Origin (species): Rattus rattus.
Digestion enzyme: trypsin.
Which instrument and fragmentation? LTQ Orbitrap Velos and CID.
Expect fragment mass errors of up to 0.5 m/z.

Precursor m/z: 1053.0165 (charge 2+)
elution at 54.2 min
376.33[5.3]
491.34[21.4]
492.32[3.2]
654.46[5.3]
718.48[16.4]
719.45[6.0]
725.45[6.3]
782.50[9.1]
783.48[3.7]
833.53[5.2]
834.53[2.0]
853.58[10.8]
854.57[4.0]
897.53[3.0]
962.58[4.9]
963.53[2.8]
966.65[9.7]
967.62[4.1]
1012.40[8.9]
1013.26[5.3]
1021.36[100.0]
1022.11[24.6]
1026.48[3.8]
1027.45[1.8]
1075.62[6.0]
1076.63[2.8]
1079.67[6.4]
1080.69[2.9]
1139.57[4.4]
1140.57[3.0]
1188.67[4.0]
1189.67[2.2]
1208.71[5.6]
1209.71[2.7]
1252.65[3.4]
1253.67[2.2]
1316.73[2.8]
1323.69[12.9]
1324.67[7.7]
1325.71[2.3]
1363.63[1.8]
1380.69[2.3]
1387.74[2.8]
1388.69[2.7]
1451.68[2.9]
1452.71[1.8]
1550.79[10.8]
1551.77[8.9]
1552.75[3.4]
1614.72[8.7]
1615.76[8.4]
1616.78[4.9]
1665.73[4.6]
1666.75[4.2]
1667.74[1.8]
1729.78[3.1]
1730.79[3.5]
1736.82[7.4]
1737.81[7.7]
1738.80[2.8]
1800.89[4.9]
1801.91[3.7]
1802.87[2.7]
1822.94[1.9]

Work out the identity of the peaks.
782.50 = y(6); 897.53 = y(7); 1026.48 = y(8); 1139.57 = y(9); 1252.65 = y(10); 1380.69 = y(11); 1451.68 = y(12); 1614.72 = y(13); 1729.78 = y(14); 376.33 = b(1); 491.34 = b(2); 654.46 = b(3); 725.45 = b(4); 853.58 = b(5); 966.65 = b(6); 1079.67 = b(7); 1208.71 = b(8); 1323.69 = b(9); 1363.63 = y(11)-NH3; 492.32 = b(2) M+1; 783.48 = y(6) M+1; 854.57 = b(5) M+1; 967.62 = b(6) M+1; 1027.45 = y(8) M+1; 1080.69 = b(7) M+1; 1140.57 = y(9) M+1; 1209.71 = b(8) M+1; 1253.67 = y(10) M+1; 1324.67 = b(9) M+1; 1615.76 = y(13) M+1; 1730.79 = y(14) M+1

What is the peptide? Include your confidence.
{"(itraq8)-ADYAQLLEDM(ox)QNAFR": "99%"}

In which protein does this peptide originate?
V-type proton ATPase catalytic subunit A (Atp6v1a, A0A1W2Q641, Rattus norvegicus), residues 645 to 659.

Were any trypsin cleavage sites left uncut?
There are none.